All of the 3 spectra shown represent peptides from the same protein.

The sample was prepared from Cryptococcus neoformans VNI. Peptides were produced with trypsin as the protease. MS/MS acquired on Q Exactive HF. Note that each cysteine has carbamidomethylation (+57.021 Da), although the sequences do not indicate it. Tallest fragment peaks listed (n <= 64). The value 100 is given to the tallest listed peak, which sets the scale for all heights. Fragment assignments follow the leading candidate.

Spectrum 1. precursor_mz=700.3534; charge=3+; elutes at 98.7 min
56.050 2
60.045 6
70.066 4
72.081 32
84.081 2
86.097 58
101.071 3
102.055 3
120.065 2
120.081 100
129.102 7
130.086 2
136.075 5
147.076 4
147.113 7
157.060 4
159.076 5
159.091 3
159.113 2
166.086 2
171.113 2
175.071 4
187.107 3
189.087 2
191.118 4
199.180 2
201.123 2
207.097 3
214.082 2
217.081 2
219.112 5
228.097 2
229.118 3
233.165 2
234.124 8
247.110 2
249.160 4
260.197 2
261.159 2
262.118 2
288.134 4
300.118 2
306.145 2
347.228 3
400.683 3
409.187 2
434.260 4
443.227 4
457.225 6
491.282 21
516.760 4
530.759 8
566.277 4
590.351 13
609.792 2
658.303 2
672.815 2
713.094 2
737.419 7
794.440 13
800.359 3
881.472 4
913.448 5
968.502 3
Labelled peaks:
147.113 y1
260.197 y2
347.228 y3
434.260 y4
491.282 y5
590.351 y6
737.419 y7
794.440 y8
881.472 y9
968.502 y10
247.110 b2
800.359 b7
400.683 b7 2+
913.448 b8
457.225 b8 2+
530.759 b9 2+
566.277 b10 2+
609.792 b11 2+
129.102 y1-H2O
130.086 y1-NH3
672.815 b13-H2O 2+
306.145 a3
147.076 int SS-CO
157.060 int SS-H2O
159.076 int AS
175.071 int SS
189.087 int SE-CO
191.118 int FA-CO
201.123 int LS
217.081 int SE
219.112 int FA
233.165 int LF-CO
261.159 int LF
60.045 immonium S
72.081 immonium V
84.081 immonium K-NH3
86.097 immonium L/I
102.055 immonium E
120.081 immonium F
Peptide call: VM(ox)SHLSELFASSGFVGSSLK
Confidence in the match: 99%

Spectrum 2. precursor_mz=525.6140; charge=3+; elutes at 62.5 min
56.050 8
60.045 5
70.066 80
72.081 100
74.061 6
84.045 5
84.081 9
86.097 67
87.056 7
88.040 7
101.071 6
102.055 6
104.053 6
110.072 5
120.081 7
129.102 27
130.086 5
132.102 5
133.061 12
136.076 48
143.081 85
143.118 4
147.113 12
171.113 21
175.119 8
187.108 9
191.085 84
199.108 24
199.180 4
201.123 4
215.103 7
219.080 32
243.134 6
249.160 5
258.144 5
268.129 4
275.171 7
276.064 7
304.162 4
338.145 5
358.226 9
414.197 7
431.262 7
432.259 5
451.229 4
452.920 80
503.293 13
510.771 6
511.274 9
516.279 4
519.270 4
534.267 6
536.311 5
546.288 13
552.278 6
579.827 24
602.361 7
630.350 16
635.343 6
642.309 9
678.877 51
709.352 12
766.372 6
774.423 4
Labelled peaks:
175.119 y1
304.162 y2
432.259 y3
503.293 y4
602.361 y5
358.226 y6 2+
536.311 y10 2+
579.827 y11 2+
630.350 y12 2+
678.877 y13 2+
452.920 y13 3+
219.080 b2
60.045 a1
191.085 a2
143.118 int VA-CO
171.113 int VA
199.108 int PT
258.144 int KE
414.197 int PTSGA
70.066 immonium P
72.081 immonium V
74.061 immonium T
84.045 immonium E-H2O
84.081 immonium K-NH3
86.097 immonium L/I
88.040 immonium D
102.055 immonium E
104.053 immonium M
Peptide call: SMPTSGAIDIVAKER
Confidence in the match: 99%

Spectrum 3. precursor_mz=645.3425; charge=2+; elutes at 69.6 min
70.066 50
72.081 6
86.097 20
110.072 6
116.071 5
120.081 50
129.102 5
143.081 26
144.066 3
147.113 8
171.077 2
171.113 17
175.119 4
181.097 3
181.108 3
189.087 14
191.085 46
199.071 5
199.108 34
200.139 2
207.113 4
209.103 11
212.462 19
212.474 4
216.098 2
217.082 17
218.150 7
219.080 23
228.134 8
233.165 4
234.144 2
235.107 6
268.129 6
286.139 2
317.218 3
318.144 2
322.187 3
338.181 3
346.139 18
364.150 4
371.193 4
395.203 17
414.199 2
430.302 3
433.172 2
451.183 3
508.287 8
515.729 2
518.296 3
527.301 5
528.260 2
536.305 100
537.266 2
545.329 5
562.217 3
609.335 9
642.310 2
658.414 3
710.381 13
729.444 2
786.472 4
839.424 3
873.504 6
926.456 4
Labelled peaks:
147.113 y1
218.150 y2
317.218 y3
430.302 y4
545.329 y5
658.414 y6
729.444 y7
786.472 y8
873.504 y9
536.305 y11 2+
219.080 b2
129.102 y1-H2O
200.139 y2-H2O
527.301 y11-H2O 2+
191.085 a2
171.077 int TS-H2O
171.113 int VA
181.097 int PT-H2O
189.087 int TS
199.108 int PT
216.098 int SGA
268.129 int PTS-H2O
286.139 int PTS
414.199 int PTSGA
70.066 immonium P
72.081 immonium V
86.097 immonium L/I
Peptide call: SMPTSGAIDIVAK
Confidence in the match: 99%
Probable co-eluting peptide: DTFSETTIGYR (2+), giving y1 175.119, b2 217.082, y2 338.181, b3 364.150, y3 395.203, b4 451.183, y4 508.287, y5 609.335, y6 710.381, y7 839.424, y8 926.456

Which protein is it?
phosphoglucomutase (alpha-D-glucose-1,6-bisphosphate-dependent) (CNAG_06313, J9W313).

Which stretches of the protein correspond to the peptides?
SMPTSGAIDIVAK (326-338), SMPTSGAIDIVAKER (326-340), VMSHLSELFASSGFVGSSLK (438-457).

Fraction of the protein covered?
35 of 561 amino acid residues (6%).